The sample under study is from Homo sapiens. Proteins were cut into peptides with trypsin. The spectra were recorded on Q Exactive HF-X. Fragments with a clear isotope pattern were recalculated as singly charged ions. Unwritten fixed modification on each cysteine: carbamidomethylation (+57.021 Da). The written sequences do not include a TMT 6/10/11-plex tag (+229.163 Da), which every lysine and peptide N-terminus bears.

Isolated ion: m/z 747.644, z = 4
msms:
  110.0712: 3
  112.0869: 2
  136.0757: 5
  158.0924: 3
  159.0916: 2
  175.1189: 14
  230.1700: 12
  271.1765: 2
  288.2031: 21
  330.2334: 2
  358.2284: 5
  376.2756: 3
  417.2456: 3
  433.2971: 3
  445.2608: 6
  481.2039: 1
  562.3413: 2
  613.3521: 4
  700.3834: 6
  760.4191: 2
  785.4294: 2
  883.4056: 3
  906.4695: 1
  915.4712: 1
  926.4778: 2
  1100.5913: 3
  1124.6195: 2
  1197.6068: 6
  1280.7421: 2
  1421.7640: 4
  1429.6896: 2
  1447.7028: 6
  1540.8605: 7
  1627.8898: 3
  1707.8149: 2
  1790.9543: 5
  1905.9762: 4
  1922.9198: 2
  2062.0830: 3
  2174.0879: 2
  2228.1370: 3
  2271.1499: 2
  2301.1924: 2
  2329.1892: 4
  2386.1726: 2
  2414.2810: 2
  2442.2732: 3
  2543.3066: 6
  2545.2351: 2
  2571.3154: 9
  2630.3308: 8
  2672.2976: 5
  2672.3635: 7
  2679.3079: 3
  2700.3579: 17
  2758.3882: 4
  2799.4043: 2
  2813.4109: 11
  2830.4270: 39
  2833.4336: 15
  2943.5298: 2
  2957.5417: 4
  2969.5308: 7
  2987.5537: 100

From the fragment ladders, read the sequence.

The precursor has m/z 747.644 and charge 4+, which gives a neutral mass of 2986.547 Da.

y fragments, read from the C-terminus, starting with one water and one proton (19.018):
y1 175.1189: +156.1011 = R
y2 288.2031: +113.0842 = L/I
y3 417.2456: +129.0425 = E
y? 760.4191: +343.1735 = an unassigned stretch
y? 1280.7421: +520.3230 = perhaps K(+229.16) + Y (order unknown)
y? 1540.8605: +260.1184 = perhaps L/I + M(+15.99), or P + Y (order unknown)
y? 1627.8898: +87.0293 = S
y? 1790.9543: +163.0645 = Y
y? 1905.9762: +115.0219 = D
y? 2062.0830: +156.1068 = R
y? 2543.3066: +481.2236 = an unassigned stretch
y? 2630.3308: +87.0242 = S
Whole peptide (MH+) minus the last y ion: 357.22 = Q with the terminal +229.16

b ladder (N-terminus first), start = proton (1.007):
b1 358.2284: +357.2211 = Q with the terminal +229.16
b2 445.2608: +87.0324 = S
b4 613.3521: +168.0913 = perhaps A + P (order unknown)
b5 700.3834: +87.0313 = S
b7 926.4778: +226.0944 = perhaps E + P (order unknown)
b9 1197.6068: +271.1290 = perhaps D + R (order unknown)
b11 1447.7028: +250.0960 = perhaps S + Y (order unknown)
b13 1707.8149: +260.1121 = perhaps L/I + M(+15.99), or P + Y (order unknown)
b15 2228.1370: +520.3221 = perhaps K(+229.16) + Y (order unknown)
b16 2329.1892: +101.0522 = T
b17 2442.2732: +113.0840 = L/I
b18 2571.3154: +129.0422 = E
b19 2700.3579: +129.0425 = E
Remainder from the last b ion to MH+ minus water: 269.19 = perhaps L/I + R (order unknown)

Reading, N- to C-terminus: QS[168.0913 Da]S[226.0944 Da]RDYS[260.1121 Da][520.3221 Da]TLEELR (unresolved stretches are given as masses). L = Leu or Ile.

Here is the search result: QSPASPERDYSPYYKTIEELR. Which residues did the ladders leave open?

168.0913 Da is PA, whose residues add up to 168.090.
226.0944 Da is PE, whose residues add up to 226.095.
260.1121 Da is PY, whose residues add up to 260.116.
520.3221 Da is YK[+229.1629], whose residues add up to 520.321.
The peptide's calculated mass is 2986.544 Da.

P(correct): 0.99
Labelled peaks: imm R-NH3 = 112.0869 | imm Y = 136.0757 | y1-NH3+ = 158.0924 | y1+ = 175.1189 | tag ion = 230.1700 | y2-NH3+ = 271.1765 | y2+ = 288.2031 | a1+ = 330.2334 | b1+ = 358.2284 | y3+ = 417.2456 | b2+ = 445.2608 | b4+ = 613.3521 | b5+ = 700.3834 | y6+ = 760.4191 | b7+ = 926.4778 | b9+ = 1197.6068 | y8+ = 1280.7421 | b11-H2O+ = 1429.6896 | b11+ = 1447.7028 | y10+ = 1540.8605 | y11+ = 1627.8898 | b13+ = 1707.8149 | y12+ = 1790.9543 | y13+ = 1905.9762 | y14+ = 2062.0830 | y15-NH3+ = 2174.0879 | b15+ = 2228.1370 | y16-NH3+ = 2271.1499 | a16+ = 2301.1924 | b16+ = 2329.1892 | a17+ = 2414.2810 | b17+ = 2442.2732 | y19+ = 2543.3066 | b18+ = 2571.3154 | y20+ = 2630.3308 | a19+ = 2672.3635 | b19+ = 2700.3579 | p+ = 2987.5537